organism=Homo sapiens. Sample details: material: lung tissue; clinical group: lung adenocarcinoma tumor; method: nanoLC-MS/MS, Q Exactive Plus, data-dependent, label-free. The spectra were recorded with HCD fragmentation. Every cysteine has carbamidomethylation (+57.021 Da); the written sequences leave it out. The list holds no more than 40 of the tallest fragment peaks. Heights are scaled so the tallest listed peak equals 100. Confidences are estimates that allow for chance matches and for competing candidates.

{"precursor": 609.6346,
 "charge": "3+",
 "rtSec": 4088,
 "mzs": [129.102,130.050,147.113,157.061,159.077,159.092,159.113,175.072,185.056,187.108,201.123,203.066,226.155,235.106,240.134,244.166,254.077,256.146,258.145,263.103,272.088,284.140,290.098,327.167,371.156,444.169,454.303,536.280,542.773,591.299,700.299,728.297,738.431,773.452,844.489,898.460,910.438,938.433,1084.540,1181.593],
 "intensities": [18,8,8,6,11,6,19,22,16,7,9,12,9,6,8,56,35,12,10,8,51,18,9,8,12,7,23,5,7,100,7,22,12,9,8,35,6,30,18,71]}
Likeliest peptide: DSSVTGVPWCFHPLPK
Probability: 99%
Other contenders: none close
Modifications: only the fixed ones; Chemical formula: C84H123N21O23S; Mass error: -0.1 ppm; Explained intensity: 82%; Backbone bonds with an ion: 9 of 15; Protein match: Trefoil factor 2 (TFF2, Q03403); Protein positions: 60-75; Taxon: Homo sapiens; Order not fixed by the main ion series: D1-S2, V4-V7, F11-H12, P13-L14
Peak annotations: y1+ (147.11) | y2+ (244.17) | y4+ (454.30) | y6+ (738.43) | y7+ (898.46) | y8+ (1084.54) | y8++ (542.77) | y9+ (1181.59) | y9++ (591.30) | b2+ (203.07) | b3+ (290.10) | y1-H2O+ (129.10) | y2-H2O+ (226.16) | b2-H2O+ (185.06) | b3-H2O+ (272.09) | b4-H2O+ (371.16) | a2+ (175.07) | internal TG (159.08) | internal SV-CO (159.11) | internal SV (187.11) | internal VT (201.12) | internal VTG-H2O (240.13) | internal PW-CO (256.15) | internal VTG (258.15) | internal PW (284.14) | internal PWC (444.17) | internal PWCFH (728.30) | immonium W (159.09)